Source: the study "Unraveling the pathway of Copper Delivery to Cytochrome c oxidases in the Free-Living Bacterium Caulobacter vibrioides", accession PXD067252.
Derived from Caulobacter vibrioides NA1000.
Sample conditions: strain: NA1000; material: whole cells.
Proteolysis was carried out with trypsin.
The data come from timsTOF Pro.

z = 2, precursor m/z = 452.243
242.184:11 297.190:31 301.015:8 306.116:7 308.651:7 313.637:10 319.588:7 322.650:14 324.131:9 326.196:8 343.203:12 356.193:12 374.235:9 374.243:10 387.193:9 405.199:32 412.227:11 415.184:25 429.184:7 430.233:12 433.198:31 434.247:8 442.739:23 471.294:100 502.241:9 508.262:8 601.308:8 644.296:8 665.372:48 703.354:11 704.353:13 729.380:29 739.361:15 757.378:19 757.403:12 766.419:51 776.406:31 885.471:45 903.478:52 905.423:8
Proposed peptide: HTGHPGGIK
Estimated probability: 99%
Molecular formula: C39H62N14O11; From protein: Large ribosomal subunit protein uL13 (rplM, A0A0H3C7X8); Residues: 79-87; Residues the ladder does not order: G3-H4
Marked peaks: b7-18^2+ at 313.637, b7^2+ at 322.650, y4 at 374.243, a4 at 405.199, b4-18 at 415.184, b4 at 433.198, y5 at 471.294, b7 at 644.296, y7 at 665.372, a8 at 729.380, b8-18 at 739.361, b8 at 757.378, y8 at 766.419, precursor at 903.478